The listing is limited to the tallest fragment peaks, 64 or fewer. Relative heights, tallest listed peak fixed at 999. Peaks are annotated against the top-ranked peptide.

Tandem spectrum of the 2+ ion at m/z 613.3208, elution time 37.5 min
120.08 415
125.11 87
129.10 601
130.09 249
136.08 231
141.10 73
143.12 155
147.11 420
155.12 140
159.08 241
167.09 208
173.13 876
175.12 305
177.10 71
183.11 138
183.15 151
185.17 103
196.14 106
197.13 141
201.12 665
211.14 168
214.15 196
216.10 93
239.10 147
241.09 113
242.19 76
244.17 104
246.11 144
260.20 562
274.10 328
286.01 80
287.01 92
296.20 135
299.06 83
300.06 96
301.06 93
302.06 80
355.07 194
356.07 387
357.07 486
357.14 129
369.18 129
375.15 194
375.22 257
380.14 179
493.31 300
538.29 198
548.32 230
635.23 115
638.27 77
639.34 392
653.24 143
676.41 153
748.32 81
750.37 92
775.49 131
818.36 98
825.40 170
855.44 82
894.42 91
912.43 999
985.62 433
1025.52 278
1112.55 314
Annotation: [(912.43, "y7"), (173.13, "a2"), (201.12, "b2"), (129.10, "y1-H2O"), (260.20, "y2"), (147.11, "y1"), (639.34, "y5"), (274.10, "internal SE[Carbamidomethyl]"), (1112.55, "y9"), (1025.52, "y8"), (375.22, "y3"), (130.09, "y1-NH3"), (136.08, "immonium Y"), (538.29, "y4"), (375.15, "internal SE[Carbamidomethyl]T"), (380.14, "internal TYD"), (825.40, "y6"), (246.11, "internal SE[Carbamidomethyl]-CO"), (183.11, "b2-H2O"), (296.20, "b3-H2O"), (357.14, "internal SE[Carbamidomethyl]T-H2O"), (894.42, "y7-H2O"), (242.19, "y2-H2O")]
Best hit: LSISE[Carbamidomethyl]TYDLK
Assignment confidence: 90%
Calculated monoisotopic mass: 1224.6238 Da | Mass error: +2.7 ppm | Intensity explained: 53% | Bonds covered: 9 of 9 | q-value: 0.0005 | Protein match: Alpha-1-antiproteinase (SERPINA1, P34955) | Measured neutral mass: 1224.627 Da | Order not shown by the fragments: none

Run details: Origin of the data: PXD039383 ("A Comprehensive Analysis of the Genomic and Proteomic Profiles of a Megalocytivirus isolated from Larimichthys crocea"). Material from Megalocytivirus sp. was analysed. Sample conditions: strain: FD201807; material: supernatant of virus-infected cells; genome: OQ475017. The digestion used trypsin. Peptides were fragmented with HCD and the spectra were recorded on Q Exactive HF.